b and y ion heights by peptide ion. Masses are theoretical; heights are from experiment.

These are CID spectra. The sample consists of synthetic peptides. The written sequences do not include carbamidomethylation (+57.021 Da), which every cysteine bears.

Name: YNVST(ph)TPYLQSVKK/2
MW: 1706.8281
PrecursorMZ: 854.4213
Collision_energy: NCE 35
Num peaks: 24
278.114 34 b2
374.276 3 y3
377.182 21 b3
433.261 1 y7 2+
461.308 19 y4
464.214 5 b4
481.787 1 y8 2+
532.311 2 y9 2+
589.367 14 y5
666.334 19 y11 2+
702.451 8 y6
715.868 22 y12 2+
746.276 8 b6
772.890 5 y13 2+
781.369 3 b13 2+
865.514 3 y7
962.567 100 y8
1063.615 49 y9
1119.476 1 b9
1244.629 6 y10
1247.534 1 b10
1331.661 17 y11
1430.729 2 y12
1561.730 2 b13

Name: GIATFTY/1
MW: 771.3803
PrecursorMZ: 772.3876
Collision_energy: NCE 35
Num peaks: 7
283.129 8 y2
343.198 11 b4
430.197 14 y3
490.266 53 b5
531.245 21 y4
591.314 100 b6
602.282 18 y5

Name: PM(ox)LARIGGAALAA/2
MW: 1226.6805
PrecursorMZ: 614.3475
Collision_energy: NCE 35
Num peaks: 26
245.095 6 b2
274.176 2 y3
345.213 2 y4
358.180 3 b3
400.243 1 y9 2+
416.250 1 y5
429.217 5 b4
442.245 11 b9 2+
473.272 2 y6
477.763 70 b10 2+
492.303 3 y11 2+
530.293 6 y7
534.305 100 b11 2+
565.821 5 y12 2+
569.824 64 b12 2+
585.318 17 b5
643.377 3 y8
698.402 10 b6
755.423 6 b7
799.478 13 y9
812.445 11 b8
870.516 5 y10
883.482 8 b9
954.519 17 b10
983.600 6 y11
1067.603 7 b11

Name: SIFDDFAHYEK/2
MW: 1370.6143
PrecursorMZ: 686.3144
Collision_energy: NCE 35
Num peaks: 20
201.123 2 b2
276.155 2 y2
348.192 2 b3
439.219 13 y3
455.209 5 y7 2+
463.219 2 b4
512.722 3 y8 2+
576.278 13 y4
578.246 3 b5
586.256 100 y9 2+
642.798 7 y10 2+
647.315 12 y5
794.383 13 y6
796.351 2 b7
909.410 15 y7
933.410 9 b8
1024.437 19 y8
1096.473 5 b9
1171.505 38 y9
1225.516 6 b10